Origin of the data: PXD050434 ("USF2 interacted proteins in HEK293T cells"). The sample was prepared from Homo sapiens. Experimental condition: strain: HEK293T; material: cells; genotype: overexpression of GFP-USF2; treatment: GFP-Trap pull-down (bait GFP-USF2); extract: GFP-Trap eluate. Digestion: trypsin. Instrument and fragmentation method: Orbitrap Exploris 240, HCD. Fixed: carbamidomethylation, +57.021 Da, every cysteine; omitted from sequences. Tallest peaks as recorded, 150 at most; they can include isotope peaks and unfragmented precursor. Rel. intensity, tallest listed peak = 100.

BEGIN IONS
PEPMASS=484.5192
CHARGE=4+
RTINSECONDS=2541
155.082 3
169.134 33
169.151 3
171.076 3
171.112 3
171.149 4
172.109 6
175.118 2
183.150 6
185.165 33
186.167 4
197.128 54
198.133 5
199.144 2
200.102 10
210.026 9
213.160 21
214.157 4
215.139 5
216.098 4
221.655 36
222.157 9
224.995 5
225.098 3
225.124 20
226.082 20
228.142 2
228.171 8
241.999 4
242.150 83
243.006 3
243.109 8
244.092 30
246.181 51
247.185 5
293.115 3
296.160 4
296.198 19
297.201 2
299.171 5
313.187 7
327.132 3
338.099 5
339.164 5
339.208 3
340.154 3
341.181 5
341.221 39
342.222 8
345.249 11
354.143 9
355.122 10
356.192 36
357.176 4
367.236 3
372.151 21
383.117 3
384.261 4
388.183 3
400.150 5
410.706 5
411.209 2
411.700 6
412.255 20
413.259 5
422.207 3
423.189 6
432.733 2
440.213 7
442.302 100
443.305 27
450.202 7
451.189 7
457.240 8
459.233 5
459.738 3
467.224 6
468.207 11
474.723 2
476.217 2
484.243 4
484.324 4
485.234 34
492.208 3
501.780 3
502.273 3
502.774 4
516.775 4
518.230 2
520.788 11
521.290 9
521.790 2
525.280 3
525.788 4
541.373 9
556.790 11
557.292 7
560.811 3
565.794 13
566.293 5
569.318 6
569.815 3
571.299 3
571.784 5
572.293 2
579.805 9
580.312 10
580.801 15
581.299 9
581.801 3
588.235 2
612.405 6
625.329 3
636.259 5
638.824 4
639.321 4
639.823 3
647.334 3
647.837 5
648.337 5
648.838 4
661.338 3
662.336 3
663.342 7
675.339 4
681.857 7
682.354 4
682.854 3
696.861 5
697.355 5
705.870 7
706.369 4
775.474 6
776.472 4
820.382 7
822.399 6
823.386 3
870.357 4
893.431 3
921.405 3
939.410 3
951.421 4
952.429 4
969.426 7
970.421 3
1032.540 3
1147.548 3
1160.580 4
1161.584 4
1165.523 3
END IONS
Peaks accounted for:
mz,ion
246.18,y2
345.25,y3
442.30,y4
221.66,y4^2+
541.37,y5
612.41,y6
775.47,y7
705.87,y13^2+
213.16,b2
341.22,b3
412.26,b4
822.40,b8
1032.54,b10
1160.58,b11
228.17,y2-H2O
625.33,y11-NH3^2+
696.86,y13-H2O^2+
185.17,a2
384.26,a4
242.15,ALG internal
296.20,VPV internal
313.19,LQA internal
367.24,AVPV internal
186.17,a2 iso1
222.16,y4^2+ iso1
247.19,y2 iso1
297.20,VPV internal iso1
342.22,b3 iso1
413.26,b4 iso1
443.31,y4 iso1
706.37,y13^2+ iso1
776.47,y7 iso1
1161.58,b11 iso1
Ranking:
  VLQALGSEPIQYAVPVVK + an aluminium ion in place of three protons (+23.958 Da) (site open), 0.90
Protein: Unconventional myosin-Ic (MYO1C, O00159)
Taxon: Homo sapiens